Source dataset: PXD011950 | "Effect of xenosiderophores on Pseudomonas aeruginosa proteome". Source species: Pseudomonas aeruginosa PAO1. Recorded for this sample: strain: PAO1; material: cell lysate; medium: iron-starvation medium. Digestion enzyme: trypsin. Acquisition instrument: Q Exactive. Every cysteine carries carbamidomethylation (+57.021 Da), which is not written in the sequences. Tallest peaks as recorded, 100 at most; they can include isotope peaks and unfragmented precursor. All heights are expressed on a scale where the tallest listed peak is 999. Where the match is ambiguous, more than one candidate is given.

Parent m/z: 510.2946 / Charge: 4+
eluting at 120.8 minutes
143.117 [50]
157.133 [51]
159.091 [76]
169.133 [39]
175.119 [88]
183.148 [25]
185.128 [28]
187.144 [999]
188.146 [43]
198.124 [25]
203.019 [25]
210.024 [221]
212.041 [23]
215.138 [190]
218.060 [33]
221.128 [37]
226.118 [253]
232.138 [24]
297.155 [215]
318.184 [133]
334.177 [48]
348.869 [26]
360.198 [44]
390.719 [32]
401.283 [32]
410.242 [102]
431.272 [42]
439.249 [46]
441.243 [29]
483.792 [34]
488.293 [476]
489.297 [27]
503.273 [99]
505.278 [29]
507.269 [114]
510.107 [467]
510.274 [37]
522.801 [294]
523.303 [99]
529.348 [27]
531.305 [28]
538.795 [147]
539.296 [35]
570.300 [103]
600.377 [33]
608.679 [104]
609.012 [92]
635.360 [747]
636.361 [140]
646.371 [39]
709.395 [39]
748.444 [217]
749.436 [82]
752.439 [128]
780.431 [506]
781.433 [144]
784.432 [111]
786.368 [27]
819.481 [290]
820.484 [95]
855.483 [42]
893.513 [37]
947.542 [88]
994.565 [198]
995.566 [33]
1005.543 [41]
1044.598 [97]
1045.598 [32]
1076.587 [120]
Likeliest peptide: TLANDRIPLPQAIFGAGRK
Estimated confidence: confident, 99%
Alternatives: -
Calculated mass: 2037.1483 Da | Intensity explained: 63% | Protein match: Bifunctional protein PutA (putA, Q9I5F6) | Organism: Pseudomonas aeruginosa | Observed mass: 2037.149 Da | Order not shown by the fragments: A3-I7, A16-K19
Identified fragments: 157.133 (int LA-CO); 185.128 (int LA); 187.144 (a2); 188.146 (a2 13C); 198.124 (int PQ-CO); 215.138 (b2); 226.118 (int PQ); 297.155 (int PQA); 318.184 (y6 2+); 348.869 (y10 3+); 410.242 (y8 2+); 431.272 (y4); 441.243 (b8 2+); 488.293 (y5); 489.297 (y5 13C); 522.801 (y10 2+); 523.303 (y10 2+ 13C); 608.679 (y17 3+); 609.012 (y17 3+ 13C); 635.360 (y6); 636.361 (y6 13C); 646.371 (y18 3+); 748.444 (y7); 784.432 (b7); 819.481 (y8); 820.484 (y8 13C); 947.542 (y9); 994.565 (b9); 995.566 (b9 13C); 1044.598 (y10); 1045.598 (y10 13C)